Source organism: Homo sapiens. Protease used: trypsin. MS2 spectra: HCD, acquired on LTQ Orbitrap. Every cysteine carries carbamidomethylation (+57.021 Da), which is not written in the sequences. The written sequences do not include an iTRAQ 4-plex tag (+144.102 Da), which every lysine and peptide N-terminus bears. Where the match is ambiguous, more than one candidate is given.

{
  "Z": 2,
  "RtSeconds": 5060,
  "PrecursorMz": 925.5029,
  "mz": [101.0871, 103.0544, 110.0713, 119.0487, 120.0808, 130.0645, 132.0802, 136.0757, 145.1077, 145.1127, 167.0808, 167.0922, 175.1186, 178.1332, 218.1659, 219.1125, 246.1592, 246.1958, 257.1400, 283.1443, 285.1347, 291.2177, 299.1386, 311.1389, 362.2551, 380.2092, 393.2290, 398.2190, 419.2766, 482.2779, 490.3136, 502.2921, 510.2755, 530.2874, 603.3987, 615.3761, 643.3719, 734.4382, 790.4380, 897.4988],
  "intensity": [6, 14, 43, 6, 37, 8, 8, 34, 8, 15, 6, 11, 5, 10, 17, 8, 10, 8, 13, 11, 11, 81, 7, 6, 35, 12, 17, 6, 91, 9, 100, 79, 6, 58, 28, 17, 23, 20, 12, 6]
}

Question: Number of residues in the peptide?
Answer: Its length is 13 residues.

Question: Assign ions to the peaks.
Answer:
110.0713: immonium H
120.0808: immonium F
136.0757: immonium Y
218.1659: a1
246.1592: b1
257.1400: internal FH-CO
283.1443: internal FY-CO
285.1347: internal FH
291.2177: y1
311.1389: internal FY
362.2551: y2
393.2290: b2
398.2190: internal FHI
419.2766: y3
490.3136: y4
502.2921: a3
530.2874: b3
603.3987: y5
615.3761: a4
643.3719: b4
734.4382: y6
790.4380: b5
897.4988: y7

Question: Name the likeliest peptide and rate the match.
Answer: {"TFHIFYYMIAGAK": 0.99}